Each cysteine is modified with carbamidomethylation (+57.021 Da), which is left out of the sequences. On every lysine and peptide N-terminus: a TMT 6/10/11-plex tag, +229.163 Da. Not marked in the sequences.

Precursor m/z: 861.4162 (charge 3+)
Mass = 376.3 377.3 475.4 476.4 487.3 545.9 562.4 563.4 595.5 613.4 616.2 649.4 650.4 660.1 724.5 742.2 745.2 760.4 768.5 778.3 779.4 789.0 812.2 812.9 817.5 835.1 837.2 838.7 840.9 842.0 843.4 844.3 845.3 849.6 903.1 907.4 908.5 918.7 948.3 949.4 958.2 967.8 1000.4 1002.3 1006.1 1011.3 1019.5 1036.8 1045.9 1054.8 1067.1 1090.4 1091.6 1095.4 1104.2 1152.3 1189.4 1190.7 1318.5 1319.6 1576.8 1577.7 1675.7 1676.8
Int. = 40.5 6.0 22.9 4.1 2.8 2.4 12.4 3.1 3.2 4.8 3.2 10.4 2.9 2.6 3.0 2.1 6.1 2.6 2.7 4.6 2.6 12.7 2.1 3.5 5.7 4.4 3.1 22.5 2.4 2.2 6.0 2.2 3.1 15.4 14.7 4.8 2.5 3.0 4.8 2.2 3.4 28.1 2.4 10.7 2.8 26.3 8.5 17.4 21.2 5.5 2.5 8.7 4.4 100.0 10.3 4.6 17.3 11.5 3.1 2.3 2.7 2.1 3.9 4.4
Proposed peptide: GS(ph)MSYLAAVEEEVEESSVK - weak; alternatively GSMS(ph)YLAAVEEEVEESSVK - very weak; alternatively GSMSY(ph)LAAVEEEVEESSVK - very weak
Localization is not certain.
Organism: Homo sapiens; Neutral mass: 2581.227 Da
Matched peaks for the leading candidate: b18-H2O++ 1095.4, y1 376.3, b15++ 967.8, b16++ 1011.3, y2 475.4, b13++ 838.7, b17-H2O++ or b17-NH3++ 1045.9, b9 1189.4, b14++ 903.1, b12++ 789.0, y3 562.4, y4 649.4, b18++ 1104.2, b8 1090.4, b7 1019.5, y1 isotope 377.3, b6 948.3, y6 907.4, y5 778.3, b13 isotope 1676.8, b5 835.1, y2 isotope 476.4, b13 1675.7, b9++ 595.5, b10 1318.5, y3 isotope 563.4, b11++ 724.5, b15-H3PO4++ 918.7, y4 isotope 650.4, b3-H3PO4 487.3, b12 1576.8, y5 isotope 779.4, y5-H2O 760.4, b10++ 660.1, y6 isotope 908.5, b10 isotope 1319.6, b6 isotope 949.4

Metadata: Source species: Homo sapiens. Experimental condition: strain: HEK293T; material: cells; extract: phosphopeptide enrichment (Fe-NTA); fraction: 4. The sample was digested using trypsin. Recorded with CID fragmentation (instrument: Orbitrap Fusion Lumos). Fragments were measured at unit resolution, so match them within 0.5 m/z.